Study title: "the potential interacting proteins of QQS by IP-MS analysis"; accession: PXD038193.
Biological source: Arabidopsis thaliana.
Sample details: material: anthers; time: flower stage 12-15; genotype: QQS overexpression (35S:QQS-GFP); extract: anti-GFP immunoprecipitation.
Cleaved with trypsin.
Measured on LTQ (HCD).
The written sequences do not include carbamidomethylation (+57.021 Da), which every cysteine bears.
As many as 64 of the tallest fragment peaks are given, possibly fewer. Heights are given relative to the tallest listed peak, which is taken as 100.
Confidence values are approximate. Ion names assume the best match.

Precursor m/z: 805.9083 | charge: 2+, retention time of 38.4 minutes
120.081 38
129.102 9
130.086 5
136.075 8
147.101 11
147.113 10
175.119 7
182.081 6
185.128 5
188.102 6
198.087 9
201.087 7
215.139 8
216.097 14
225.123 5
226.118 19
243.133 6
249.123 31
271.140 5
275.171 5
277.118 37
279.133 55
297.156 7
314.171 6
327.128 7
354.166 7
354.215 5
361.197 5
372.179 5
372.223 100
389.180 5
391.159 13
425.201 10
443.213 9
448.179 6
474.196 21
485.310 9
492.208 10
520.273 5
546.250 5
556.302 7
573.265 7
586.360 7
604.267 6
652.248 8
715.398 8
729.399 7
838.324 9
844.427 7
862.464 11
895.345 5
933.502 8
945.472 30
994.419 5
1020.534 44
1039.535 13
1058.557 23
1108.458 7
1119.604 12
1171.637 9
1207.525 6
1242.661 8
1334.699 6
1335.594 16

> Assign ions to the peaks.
{"y(3)": 372.22, "y(9)": 1020.53, "immonium F": 120.08, "b(2)": 277.12, "a(2)": 249.12, "b(4)-H2O": 474.20, "internal-PQ": 226.12, "internal-NT": 216.10, "b(3)": 391.16, "y(10)": 1119.60, "y(7)": 862.46, "y(1)": 147.11, "b(4)": 492.21, "y(4)": 485.31, "internal-NT-H2O": 198.09, "y(1)-H2O": 129.10, "y(8)": 933.50, "y(6)": 715.40, "internal-TL": 215.14, "y(5)": 586.36, "b(5)-H2O": 573.27, "internal-NT-CO": 188.10, "y(12)": 1334.70, "y(1)-NH3": 130.09, "y(3)-H2O": 354.22, "y(2)": 275.17}

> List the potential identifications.
1) FENTVSAFETLPQK: very high

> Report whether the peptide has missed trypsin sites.
None.